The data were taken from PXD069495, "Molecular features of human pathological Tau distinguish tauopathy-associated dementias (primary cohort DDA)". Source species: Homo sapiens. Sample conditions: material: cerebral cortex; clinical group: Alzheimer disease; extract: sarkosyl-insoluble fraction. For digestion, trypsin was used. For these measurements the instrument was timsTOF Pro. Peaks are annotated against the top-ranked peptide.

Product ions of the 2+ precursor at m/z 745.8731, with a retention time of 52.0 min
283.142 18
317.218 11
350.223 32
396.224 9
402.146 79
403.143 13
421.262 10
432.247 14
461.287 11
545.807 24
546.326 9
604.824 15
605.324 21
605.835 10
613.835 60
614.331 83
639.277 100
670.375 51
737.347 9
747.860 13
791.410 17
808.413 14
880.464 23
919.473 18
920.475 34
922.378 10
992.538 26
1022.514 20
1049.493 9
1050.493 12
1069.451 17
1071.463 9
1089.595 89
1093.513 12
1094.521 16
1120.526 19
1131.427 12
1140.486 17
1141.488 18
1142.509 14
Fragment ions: y3 = 317.218 | int PLAN = 396.224 | b3 = 402.146 | int LHPL = 461.287 | y11-H2O 2+ = 604.824 | y11-NH3 2+ = 605.324 | y11 2+ = 613.835 | y11 2+ isotope = 614.331 | y12 2+ = 670.375 | precursor-NH3 2+ = 737.347 | y7 = 808.413 | y9 = 992.538 | y10 = 1089.595
Rank 1: C(triox)LHPLANETFVAK (90%)
Calculated mass: 1489.7235 Da
Explained intensity: 48%
Backbone bonds with an ion: 6 of 12
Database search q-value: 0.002
From protein: Four and a half LIM domains protein 1 (FHL1, Q13642)
Position in protein: 71-83
Protein's organism: Homo sapiens
Neutral mass: 1489.732 Da
Order not shown by the fragments: L5-A6, N7-F10, V11-K13